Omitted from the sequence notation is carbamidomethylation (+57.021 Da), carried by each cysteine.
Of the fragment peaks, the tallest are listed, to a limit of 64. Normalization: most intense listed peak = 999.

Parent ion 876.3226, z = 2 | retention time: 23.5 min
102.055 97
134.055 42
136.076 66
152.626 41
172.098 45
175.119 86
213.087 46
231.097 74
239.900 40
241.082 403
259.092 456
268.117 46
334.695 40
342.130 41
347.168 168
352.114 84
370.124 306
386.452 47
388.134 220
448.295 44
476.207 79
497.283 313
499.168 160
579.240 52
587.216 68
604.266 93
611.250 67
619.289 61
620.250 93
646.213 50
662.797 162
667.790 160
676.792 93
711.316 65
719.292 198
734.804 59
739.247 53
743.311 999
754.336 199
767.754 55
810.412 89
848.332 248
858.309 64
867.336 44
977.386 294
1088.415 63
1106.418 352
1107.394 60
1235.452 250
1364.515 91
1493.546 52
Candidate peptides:
#1 EEEEEEEEDQEGDR (99%)
Modified residues: none | Molecular formula: C66H98N18O38 | Matched intensity: 53% | Backbone bonds with an ion: 11 of 13 | Source protein: Periodic tryptophan protein 2 homolog (PWP2, Q15269) | Organism: Homo sapiens
Peak assignments:
y1	175.119
y3	347.168
y4	476.207
y5	604.266
y6	719.292
y7	848.332
y8	977.386
y9	1106.418
y10	1235.452
y11	1364.515
y12	1493.546
b2	259.092
b3	388.134
b5	646.213
y9-H2O	1088.415
b2-H2O	241.082
b3-H2O	370.124
b4-H2O	499.168
a1	102.055
a2	231.097

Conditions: Sample source (organism): Homo sapiens. Protease used: trypsin. The experiment used HCD for fragmentation.